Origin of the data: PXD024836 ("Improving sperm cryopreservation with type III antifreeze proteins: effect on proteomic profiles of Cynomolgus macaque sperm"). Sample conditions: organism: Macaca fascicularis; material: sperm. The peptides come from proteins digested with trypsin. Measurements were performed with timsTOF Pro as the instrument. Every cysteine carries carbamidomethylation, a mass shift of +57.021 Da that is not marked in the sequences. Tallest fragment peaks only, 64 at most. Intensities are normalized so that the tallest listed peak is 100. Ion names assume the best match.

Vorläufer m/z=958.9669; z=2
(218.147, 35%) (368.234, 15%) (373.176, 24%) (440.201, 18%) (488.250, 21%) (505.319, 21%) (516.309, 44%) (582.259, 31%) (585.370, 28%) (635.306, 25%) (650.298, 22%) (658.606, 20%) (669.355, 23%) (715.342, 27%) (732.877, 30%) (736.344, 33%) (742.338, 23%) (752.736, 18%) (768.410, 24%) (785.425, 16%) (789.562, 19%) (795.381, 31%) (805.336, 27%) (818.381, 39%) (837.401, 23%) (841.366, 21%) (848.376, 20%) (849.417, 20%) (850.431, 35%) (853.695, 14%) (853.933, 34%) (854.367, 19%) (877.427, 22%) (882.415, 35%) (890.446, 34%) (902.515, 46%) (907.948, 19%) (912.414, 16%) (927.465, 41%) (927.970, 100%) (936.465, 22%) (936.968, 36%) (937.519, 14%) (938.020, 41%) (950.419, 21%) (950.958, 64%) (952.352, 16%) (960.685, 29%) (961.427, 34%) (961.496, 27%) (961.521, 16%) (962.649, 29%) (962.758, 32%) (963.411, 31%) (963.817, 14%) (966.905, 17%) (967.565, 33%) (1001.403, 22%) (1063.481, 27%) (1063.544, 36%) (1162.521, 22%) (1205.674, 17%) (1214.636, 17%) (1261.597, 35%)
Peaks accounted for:
y2 +AK 218.147
y6 516.309
y8 +WM(ox) 849.417
y10 +IT 1063.544
y13++ +HDN 715.342
b5 488.250
b8 +HDN 854.367
y8-CH4SO 785.425
b9-NH3 950.419
Plausible peptides:
- GVMLSHDNITWM(ox)AGAVAK, 90%
Modifications: oxidation on M12; Explained intensity: 14%; Cleavages seen: 5 of 17; Neutral mass: 1915.919 Da